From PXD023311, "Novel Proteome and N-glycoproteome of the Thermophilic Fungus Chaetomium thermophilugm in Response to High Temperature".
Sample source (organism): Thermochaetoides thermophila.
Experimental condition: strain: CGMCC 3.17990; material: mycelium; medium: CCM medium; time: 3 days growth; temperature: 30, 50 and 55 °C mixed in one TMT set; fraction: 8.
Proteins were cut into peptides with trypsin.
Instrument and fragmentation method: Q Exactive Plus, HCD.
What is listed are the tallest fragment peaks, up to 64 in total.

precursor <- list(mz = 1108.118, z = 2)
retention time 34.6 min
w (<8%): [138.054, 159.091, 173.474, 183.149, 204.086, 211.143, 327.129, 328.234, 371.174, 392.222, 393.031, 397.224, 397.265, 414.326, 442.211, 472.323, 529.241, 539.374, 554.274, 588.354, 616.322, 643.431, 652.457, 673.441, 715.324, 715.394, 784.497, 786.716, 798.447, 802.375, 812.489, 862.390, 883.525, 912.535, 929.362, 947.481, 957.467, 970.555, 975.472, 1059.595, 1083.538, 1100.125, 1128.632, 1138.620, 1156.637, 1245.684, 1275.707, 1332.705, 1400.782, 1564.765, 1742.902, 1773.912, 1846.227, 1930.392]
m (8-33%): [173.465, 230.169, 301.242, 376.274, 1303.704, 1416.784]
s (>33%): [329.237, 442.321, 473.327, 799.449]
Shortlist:
1) (tmt)-VIPLC(cam)ASWFLPNDPK(tmt) (prob. 99%)
Elemental formula: C99[13C]8H165N21[15N]2O25S; Calculated mass: 2214.2277 Da; Share of listed intensity explained: 79%; Backbone bonds with an ion: 13 of 14; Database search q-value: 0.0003; Precursor neutral mass: 2214.221 Da
Peak assignments: 159.091 [imm(W)], 183.149 [internal IP-CO], 211.143 [internal IP], 230.169 [intact tag], 301.242 [a1+], 327.129 [internal PND], 329.237 [b1+], 371.174 [internal PLC(cam)], 376.274 [y1+], 414.326 [a2+], 442.211 [internal PLC(cam)A], 442.321 [b2+], 473.327 [y2+], 529.241 [internal PLC(cam)AS], 539.374 [b3+], 588.354 [y3+], 652.457 [b4+], 715.324 [internal PLC(cam)ASW], 784.497 [a5+], 799.449 [y5+], 812.489 [b5+], 883.525 [b6+], 912.535 [y6+], 970.555 [b7+], 1059.595 [y7+], 1138.620 [b8-H2O+], 1156.637 [b8+], 1245.684 [y8+], 1275.707 [a9+], 1303.704 [b9+], 1332.705 [y9+], 1416.784 [b10+], 1742.902 [b13+], 1773.912 [y13+]